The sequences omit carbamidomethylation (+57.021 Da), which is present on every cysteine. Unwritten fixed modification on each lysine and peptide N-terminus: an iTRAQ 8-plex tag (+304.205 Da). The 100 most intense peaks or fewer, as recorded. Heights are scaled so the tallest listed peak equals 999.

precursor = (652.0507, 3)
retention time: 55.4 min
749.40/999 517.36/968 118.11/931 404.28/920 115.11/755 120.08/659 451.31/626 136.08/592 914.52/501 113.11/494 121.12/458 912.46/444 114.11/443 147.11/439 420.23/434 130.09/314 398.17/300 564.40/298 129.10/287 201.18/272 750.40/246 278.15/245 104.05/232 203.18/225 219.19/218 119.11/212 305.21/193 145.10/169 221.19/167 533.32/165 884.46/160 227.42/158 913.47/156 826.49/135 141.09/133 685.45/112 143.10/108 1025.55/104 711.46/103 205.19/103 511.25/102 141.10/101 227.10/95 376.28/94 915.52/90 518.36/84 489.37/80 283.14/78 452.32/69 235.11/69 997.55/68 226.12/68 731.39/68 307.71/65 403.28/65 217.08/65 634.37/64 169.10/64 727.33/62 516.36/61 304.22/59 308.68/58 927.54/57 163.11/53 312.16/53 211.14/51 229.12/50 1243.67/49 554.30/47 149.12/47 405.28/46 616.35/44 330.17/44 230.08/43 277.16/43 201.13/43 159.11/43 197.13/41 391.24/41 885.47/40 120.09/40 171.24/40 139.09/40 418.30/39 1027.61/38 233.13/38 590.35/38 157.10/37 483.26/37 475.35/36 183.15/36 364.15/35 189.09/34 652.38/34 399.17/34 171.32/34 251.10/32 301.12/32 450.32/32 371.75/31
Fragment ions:
  451.31 y1 +K
  564.40 y2 +L
  711.46 y3 +F
  826.49 y4 +D
  927.54 y5 +T
  404.28 b1 +V
  517.36 b2 +L
  685.45 b4 +PA
  914.52 b7 +GGD
  1027.61 b8 +L
  1243.67 b10 +TD
  376.28 a1
  489.37 a2
  226.12 int. PAG
  230.08 int. GGD
  283.14 int. PAGG
  330.17 int. DLT
  364.15 int. TDF
  511.25 int. PAGGDL
  305.21 cleaved tag
  113.11 reporter
  114.11 reporter
  115.11 reporter
  118.11 reporter
  119.11 reporter
  121.12 reporter
  405.28 b1 M+1
  452.32 y1 M+1
  518.36 b2 M+1
  915.52 b7 M+1
Suggested sequence: VLPAGGDLTDFLK (prob. 99%)
Modified residues: only the fixed ones; Calculated monoisotopic mass: 1953.1396 Da; Error: -4.8 ppm; Matched intensity: 46%; Backbone bonds with an ion: 9 of 12; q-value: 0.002; Observed mass: 1953.130 Da

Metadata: The biological material was derived from Capra hircus. The protein sample was treated with trypsin for digestion. Note that the instrument was Q Exactive HF.